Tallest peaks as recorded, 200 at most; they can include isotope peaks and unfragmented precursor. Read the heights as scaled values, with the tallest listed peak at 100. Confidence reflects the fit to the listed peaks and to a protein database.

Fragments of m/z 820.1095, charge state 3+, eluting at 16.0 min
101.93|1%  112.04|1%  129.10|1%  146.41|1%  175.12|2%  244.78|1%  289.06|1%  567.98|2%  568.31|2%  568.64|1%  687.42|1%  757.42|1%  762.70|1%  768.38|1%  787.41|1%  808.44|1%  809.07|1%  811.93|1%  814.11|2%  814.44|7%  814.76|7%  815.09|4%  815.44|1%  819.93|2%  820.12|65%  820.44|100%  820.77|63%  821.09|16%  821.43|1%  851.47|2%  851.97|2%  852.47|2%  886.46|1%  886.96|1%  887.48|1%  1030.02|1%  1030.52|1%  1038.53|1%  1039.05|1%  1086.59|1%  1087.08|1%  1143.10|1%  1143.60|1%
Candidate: VGIITASDKGSRGEREDLSGAALR
Confidence: 60%
Runners-up: something else [40%]
Observed mass: 2457.307 Da
Fragment assignments: 175.12: y1 | 687.42: y7 | 787.41: y15²⁺ | 851.47: y16²⁺ | 1038.53: y20²⁺ | 757.42: b8 | 886.46: b17²⁺ | 1030.02: y20-NH3²⁺ | 1143.10: y22-NH3²⁺ | 129.10: a2 | 814.11: precursor-H2O³⁺ | 814.44: precursor-NH3³⁺ | 820.12: precursor³⁺ | 820.44: precursor³⁺ iso1 | 851.97: y16²⁺ iso1 | 852.47: y16²⁺ iso2 | 886.96: b17²⁺ iso1 | 1030.52: y20-NH3²⁺ iso1 | 1143.60: y22-NH3²⁺ iso1

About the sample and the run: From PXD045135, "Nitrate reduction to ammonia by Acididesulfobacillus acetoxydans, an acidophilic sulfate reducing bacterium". Sample organism: Acididesulfobacillus acetoxydans. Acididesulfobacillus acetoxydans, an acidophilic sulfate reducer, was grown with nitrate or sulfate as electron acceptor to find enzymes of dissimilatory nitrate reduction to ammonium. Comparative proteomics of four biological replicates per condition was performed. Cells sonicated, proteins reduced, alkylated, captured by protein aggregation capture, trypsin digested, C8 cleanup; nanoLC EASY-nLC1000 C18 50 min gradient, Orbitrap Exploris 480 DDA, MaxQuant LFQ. Sample conditions: strain: DSM 29876; material: cells; medium: anoxic basal medium with glycerol and yeast extract; time: mid-exponential phase; treatment: nitrate as electron acceptor (20 mM nitrate). The digest was prepared with trypsin. Which instrument and fragmentation? Orbitrap Exploris 480 and HCD.